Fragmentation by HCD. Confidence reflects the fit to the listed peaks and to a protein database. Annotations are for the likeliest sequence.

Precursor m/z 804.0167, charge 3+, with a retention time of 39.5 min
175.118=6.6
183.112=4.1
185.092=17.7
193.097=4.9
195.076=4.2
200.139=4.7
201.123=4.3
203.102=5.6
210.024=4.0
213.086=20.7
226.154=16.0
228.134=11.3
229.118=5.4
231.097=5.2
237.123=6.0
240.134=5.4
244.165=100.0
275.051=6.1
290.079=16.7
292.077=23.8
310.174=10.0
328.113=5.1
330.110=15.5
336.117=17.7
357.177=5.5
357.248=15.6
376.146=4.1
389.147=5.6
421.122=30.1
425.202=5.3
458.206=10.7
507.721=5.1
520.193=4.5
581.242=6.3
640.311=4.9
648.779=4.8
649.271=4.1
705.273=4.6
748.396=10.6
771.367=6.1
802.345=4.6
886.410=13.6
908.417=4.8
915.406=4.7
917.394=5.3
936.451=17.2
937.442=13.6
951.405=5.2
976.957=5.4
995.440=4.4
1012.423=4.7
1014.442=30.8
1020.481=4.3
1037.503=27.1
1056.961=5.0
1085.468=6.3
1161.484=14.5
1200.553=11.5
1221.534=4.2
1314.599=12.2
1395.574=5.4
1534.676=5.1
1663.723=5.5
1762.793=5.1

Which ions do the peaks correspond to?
[(748.396, "y7"), (936.451, "y9 +GM"), (1037.503, "y10 +T"), (1200.553, "y11 +Y"), (1314.599, "y12 +N"), (1534.676, "y14 +GY"), (1663.723, "y15 +E"), (1762.793, "y16 +V"), (292.077, "b2 +MC(cam)"), (421.122, "b3 +E"), (520.193, "b4 +V"), (1020.481, "y10-NH3"), (357.177, "int(EVQ)"), (389.147, "int(C(cam)EV)")]

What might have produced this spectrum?
MC(cam)EVQVEGYNYTGMGNSTNKK
Reliability: 0.99